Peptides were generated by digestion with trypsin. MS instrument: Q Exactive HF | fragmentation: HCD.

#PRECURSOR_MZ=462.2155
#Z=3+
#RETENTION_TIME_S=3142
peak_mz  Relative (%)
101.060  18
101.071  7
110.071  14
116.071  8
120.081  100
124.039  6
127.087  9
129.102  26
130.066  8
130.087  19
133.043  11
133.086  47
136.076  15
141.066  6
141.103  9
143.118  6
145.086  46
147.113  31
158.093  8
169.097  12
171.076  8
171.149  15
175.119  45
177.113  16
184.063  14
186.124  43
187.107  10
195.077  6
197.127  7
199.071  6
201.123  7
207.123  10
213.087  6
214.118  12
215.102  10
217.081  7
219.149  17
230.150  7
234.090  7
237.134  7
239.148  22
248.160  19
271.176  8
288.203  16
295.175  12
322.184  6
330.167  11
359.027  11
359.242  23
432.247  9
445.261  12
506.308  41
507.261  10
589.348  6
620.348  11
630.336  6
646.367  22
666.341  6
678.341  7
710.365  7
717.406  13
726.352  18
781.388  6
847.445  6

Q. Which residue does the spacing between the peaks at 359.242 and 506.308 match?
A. Measured gap 147.066 versus residue mass 147.068: a match to phenylalanine (F).

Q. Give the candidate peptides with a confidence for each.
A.
  NVC(cam)TEAGM(ox)FAIR - 99%

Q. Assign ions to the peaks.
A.
120.081 → imm. F
133.043 → imm. C(cam)
158.093 → y1-NH3
175.119 → y1
186.124 → a2
214.118 → b2
271.176 → y2-NH3
288.203 → y2
359.242 → y3
506.308 → y4
589.348 → y5-CH4SO
646.367 → y6-CH4SO
710.365 → y6
717.406 → y7-CH4SO

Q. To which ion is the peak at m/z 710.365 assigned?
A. The ion y6 gives the peak at m/z 710.365; it corresponds to the last 6 residues (GMFAIR), charge 1+.